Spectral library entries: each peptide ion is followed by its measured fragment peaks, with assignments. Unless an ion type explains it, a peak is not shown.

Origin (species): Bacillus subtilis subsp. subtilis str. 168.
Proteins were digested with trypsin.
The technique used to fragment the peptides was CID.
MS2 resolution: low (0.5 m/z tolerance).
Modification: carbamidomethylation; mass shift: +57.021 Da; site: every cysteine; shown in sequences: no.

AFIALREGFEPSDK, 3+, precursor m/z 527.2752
681.5=100% = y12 2+
625.0=45% = y11 2+
589.4=15% = y10 2+
503.4=3% = b9 2+
403.2=3% = b4
332.2=4% = b3
219.0=8% = b2
191.0=7% = a2
Match confidence: 0.99

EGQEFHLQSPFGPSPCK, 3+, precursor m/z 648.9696
1038.5=67% = b9-H2O
976.6=23% = y9
951.5=43% = b8-H2O
889.5=35% = y8
815.9=28% = y14 2+
792.4=22% = y7
751.4=44% = y13 2+
679.6=12% = b12 2+
677.8=21% = y12 2+
589.4=9% = y5 iso1
588.3=80% = y5
519.8=30% = b9-H2O 2+
488.8=44% = y9 2+
445.3=100% = y8 2+
426.2=12% = b4-H2O
404.2=23% = y3
297.1=9% = b3-H2O
Match confidence: 0.99

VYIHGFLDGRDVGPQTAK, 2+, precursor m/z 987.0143
1598.0=12% = y15
1461.8=13% = y14 iso1
1461.0=55% = y14
1430.8=17% = b13 iso1
1429.9=21% = b13
1403.8=14% = y13
1373.8=29% = b12 iso1
1372.9=41% = b12
1274.7=40% = b11 iso1
1273.7=54% = b11
1256.8=21% = y12 or b11-NH3
1158.7=14% = b10
1143.8=47% = y11
1029.7=33% = y10 iso1
1028.6=100% = y10
978.3=14% = p-H2O 2+
954.6=10% = y9-NH3
946.6=26% = b8 iso1
945.6=78% = b8
937.9=15% = y17 2+
914.3=47% = b17 2+
856.4=61% = y16 2+
799.7=79% = y15 2+
717.5=28% = b6
701.5=10% = y7 iso1
700.4=53% = y7
601.5=15% = y6
570.5=22% = b5
Match confidence: 0.99

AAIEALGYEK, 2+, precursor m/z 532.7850
922.6=32% = y8
918.5=12% = b9
809.4=71% = y7
791.4=3% = y7-H2O
789.5=7% = b8
680.4=47% = y6
626.4=11% = b7
609.4=32% = y5
569.3=28% = b6
523.7=38% = p-H2O 2+
496.3=61% = y4
461.7=100% = y8 2+
456.2=20% = b5
439.3=12% = y3
438.3=5% = b5-H2O
385.2=12% = b4
367.3=3% = b4-H2O
256.1=10% = b3
Match confidence: 0.99

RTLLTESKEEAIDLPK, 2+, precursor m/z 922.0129
1601.0=44% = b14 iso1
1600.1=100% = b14
1487.9=56% = b13 iso1
1486.9=92% = b13
1468.9=9% = b13-H2O
1372.8=12% = b12 iso1
1371.9=27% = b12
1258.8=13% = y11 or b11
1188.8=11% = b10 iso1
1187.6=35% = b10
1129.7=16% = y10
1059.7=11% = b9 iso1
1058.8=15% = b9
913.0=30% = p-H2O 2+
800.6=48% = b14 2+
785.7=20% = y7
744.3=46% = b13 2+
714.6=55% = b6
686.6=31% = b12 2+ or a6
630.3=15% = y11 2+ or b11 2+
585.4=11% = y5 or b5
484.3=26% = b4
472.4=14% = y4
371.3=9% = b3
357.4=19% = y3
Match confidence: 0.99